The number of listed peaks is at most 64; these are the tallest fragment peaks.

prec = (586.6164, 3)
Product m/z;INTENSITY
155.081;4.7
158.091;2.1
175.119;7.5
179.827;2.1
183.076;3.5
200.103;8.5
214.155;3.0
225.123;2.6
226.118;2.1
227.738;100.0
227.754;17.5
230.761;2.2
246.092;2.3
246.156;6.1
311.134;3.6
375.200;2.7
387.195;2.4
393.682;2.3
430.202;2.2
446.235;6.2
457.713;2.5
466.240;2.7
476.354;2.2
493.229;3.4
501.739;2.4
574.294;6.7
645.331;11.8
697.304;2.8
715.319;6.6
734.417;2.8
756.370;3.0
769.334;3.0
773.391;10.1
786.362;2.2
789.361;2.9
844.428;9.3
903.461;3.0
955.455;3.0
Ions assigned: y1 +R 175.119; y2 +A 246.156; y3 +E 375.200; y4 +A 446.235; y5 +Q 574.294; y6 +A 645.331; y7 +Q 773.391; y7++ 387.195; y8 +A 844.428; b7 715.319; b8 +A 786.362; y1-NH3 158.091; y7-NH3 756.370; y9-NH3 955.455; b2-NH3 225.123; b7-H2O 697.304; b8-NH3 769.334; a2 214.155; GAA internal 200.103
Rank 1: QIQGC[+57.0215]GAAQAQAQAEAR
Assignment confidence: secure, 99%
PTMs: carbamidomethylation on C5; Monoisotopic mass: 1756.8275 Da; Explained intensity: 38%; Bond coverage: 10 of 16; Precursor neutral mass: 1756.827 Da; Cleavage: one end was not made by the enzyme

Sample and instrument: Proteolysis was carried out with trypsin. These are HCD spectra.